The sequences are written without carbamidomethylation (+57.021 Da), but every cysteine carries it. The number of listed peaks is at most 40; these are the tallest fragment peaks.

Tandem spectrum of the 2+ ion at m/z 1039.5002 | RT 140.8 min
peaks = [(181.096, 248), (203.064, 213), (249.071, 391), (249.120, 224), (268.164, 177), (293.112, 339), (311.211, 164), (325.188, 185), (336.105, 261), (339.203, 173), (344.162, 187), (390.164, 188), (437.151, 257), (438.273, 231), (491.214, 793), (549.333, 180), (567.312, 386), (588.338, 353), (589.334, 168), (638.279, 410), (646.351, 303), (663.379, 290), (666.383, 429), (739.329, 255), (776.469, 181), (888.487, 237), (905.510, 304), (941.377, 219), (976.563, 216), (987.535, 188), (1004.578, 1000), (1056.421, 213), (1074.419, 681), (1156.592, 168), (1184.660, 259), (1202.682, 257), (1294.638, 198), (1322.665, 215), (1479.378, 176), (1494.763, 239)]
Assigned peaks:
1004.58: b10
491.21: int PTYE
1074.42: y9
666.38: int PLNLEV
638.28: int PTYEF
249.07: y2
567.31: int PLNLE
293.11: int YE
905.51: b9
646.35: b7-NH3
663.38: b7
336.11: y3
1184.66: b12-H2O
437.15: y4
1202.68: b12
739.33: int PTYEFT
1494.76: b14
888.49: b9-NH3
438.27: int PLNL
203.06: int SD
1056.42: y9-H2O
987.54: b10-NH3
325.19: int PLN
776.47: b8
549.33: b6
268.16: b3
339.20: b4
Proposed peptide: LGPAPLNLEVPTYEFTSDD, probability 99%
Modifications: none
Chemical formula: C94H140N20O33
Backbone bonds with an ion: 12 of 18
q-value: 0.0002
Taxon: Homo sapiens
Observed mass: 2076.986 Da
Peptide ends: one end was not made by the enzyme

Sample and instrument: Material from Homo sapiens was analysed. The digesting enzyme was trypsin. What were the spectra measured on? Orbitrap Fusion Lumos.